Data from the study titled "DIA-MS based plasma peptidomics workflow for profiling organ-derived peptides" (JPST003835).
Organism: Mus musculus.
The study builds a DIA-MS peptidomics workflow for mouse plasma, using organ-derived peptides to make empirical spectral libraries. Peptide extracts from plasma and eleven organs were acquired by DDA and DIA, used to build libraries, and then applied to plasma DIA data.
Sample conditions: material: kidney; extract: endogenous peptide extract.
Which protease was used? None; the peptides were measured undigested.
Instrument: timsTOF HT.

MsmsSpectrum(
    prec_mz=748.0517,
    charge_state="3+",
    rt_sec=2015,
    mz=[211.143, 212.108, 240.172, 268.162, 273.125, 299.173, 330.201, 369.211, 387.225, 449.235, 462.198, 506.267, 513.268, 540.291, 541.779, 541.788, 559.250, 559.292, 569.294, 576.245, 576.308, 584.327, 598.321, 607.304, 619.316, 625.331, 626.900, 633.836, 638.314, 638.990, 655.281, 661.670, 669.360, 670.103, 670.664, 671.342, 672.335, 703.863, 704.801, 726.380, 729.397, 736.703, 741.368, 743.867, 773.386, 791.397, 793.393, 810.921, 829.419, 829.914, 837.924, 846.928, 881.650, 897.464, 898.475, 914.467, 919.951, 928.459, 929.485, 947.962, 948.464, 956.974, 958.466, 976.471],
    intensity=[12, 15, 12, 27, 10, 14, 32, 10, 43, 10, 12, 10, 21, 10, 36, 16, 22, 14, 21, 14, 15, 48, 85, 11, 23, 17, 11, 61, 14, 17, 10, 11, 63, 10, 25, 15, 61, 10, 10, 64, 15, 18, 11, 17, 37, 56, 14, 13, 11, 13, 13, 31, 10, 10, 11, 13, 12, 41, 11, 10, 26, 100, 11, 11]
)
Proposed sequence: AGGQWRLQQGLAANPSGYGPLT
Posterior probability: 99%
Elemental formula: C99H152N30O30
Calculated monoisotopic mass: 2241.1291 Da
Precursor mass error: +1.9 ppm
Explained intensity: 65%
Bond coverage: 11 of 21
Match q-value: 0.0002
Taxon: Mus musculus
Neutral mass: 2241.133 Da
Residues whose order the peaks leave open: A1-Q8, P15-S16, P20-T22
Assigned peaks: b19²⁺ at 956.974, b11²⁺ at 598.321, b14²⁺ at 726.380, b13²⁺ at 669.360, b12²⁺ at 633.836, y8 at 791.397, int. QWRL at 584.327, y4 at 387.225, b18²⁺ at 928.459, y8-H2O at 773.386, b10²⁺ at 541.779, y3 at 330.201, b17²⁺ at 846.928, b19-NH3²⁺ at 948.464, int. PSGYGP at 559.250, b9²⁺ at 513.268, b12-NH3²⁺ at 625.331, b6-H2O at 638.314, int. QGL at 299.173, b17-H2O²⁺ at 837.924, int. PSGYG at 462.198, b18-NH3²⁺ at 919.951, int. PL at 211.143, y6 at 607.304, b8 M+1 at 898.475, y10 at 976.471, y10-H2O at 958.466, y4-H2O at 369.211, b19-H2O²⁺ at 947.962, b8 at 897.464, b8²⁺ at 449.235